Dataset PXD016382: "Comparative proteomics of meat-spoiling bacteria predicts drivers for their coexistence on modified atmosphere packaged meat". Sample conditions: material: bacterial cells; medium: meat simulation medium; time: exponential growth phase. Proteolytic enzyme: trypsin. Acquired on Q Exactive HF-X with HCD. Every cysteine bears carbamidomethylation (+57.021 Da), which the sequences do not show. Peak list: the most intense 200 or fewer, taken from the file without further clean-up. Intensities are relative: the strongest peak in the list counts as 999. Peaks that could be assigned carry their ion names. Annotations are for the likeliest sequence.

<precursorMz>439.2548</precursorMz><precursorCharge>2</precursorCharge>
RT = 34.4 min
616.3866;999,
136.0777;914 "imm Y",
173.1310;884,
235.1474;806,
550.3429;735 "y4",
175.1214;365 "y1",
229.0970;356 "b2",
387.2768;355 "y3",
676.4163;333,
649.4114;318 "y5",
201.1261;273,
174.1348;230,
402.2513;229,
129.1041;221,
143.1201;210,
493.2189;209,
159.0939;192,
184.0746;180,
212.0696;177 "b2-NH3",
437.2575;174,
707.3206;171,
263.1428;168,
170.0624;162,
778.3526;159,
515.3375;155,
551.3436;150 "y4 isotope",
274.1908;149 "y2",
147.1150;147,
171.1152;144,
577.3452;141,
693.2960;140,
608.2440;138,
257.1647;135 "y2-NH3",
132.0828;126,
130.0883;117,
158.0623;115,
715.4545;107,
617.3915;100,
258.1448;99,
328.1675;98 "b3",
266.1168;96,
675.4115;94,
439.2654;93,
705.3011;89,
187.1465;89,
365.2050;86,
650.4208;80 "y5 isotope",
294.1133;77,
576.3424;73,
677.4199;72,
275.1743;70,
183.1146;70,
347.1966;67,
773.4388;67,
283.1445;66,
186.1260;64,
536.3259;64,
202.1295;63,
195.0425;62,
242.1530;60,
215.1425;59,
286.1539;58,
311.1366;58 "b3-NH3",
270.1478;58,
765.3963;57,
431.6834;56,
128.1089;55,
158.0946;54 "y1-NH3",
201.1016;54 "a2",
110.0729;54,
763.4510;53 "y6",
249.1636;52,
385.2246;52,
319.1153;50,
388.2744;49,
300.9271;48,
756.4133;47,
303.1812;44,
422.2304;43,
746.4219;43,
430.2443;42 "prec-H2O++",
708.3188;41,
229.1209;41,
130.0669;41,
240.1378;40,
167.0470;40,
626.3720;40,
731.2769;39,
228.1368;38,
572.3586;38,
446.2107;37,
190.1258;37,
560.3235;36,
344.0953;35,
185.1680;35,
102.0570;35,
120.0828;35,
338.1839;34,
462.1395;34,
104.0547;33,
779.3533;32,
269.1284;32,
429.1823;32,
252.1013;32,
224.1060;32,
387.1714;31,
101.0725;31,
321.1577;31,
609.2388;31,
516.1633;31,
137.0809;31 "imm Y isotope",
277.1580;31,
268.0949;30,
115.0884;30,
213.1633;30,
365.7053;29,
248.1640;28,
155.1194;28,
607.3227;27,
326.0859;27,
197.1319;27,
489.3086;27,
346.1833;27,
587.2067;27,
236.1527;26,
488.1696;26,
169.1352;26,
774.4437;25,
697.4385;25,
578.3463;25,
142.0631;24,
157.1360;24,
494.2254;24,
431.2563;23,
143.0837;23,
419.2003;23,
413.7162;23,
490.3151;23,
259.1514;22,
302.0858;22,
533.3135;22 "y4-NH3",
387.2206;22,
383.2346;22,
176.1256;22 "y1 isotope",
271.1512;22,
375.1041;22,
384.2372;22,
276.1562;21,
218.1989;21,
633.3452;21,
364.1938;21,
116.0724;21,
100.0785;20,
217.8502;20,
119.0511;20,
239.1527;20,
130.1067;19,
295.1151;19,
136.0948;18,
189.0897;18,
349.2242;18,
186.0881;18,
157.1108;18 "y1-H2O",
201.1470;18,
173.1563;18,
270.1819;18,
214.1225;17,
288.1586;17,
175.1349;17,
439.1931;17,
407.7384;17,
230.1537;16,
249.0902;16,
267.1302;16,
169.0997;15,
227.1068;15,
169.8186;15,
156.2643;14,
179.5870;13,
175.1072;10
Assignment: NNVYIVR 99%
Calculated mass: 876.4818 Da | Precursor error: +15.1 ppm | Cleavages seen: 6 of 6 | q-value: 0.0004 | Observed mass: 876.495 Da
Probable second peptide in the scan: YVTIVQR [z=2] - b2 263.1428, y2 303.1812, b3 364.1938, y3 402.2513, y4 515.3375, y5 616.3866, y6 715.4545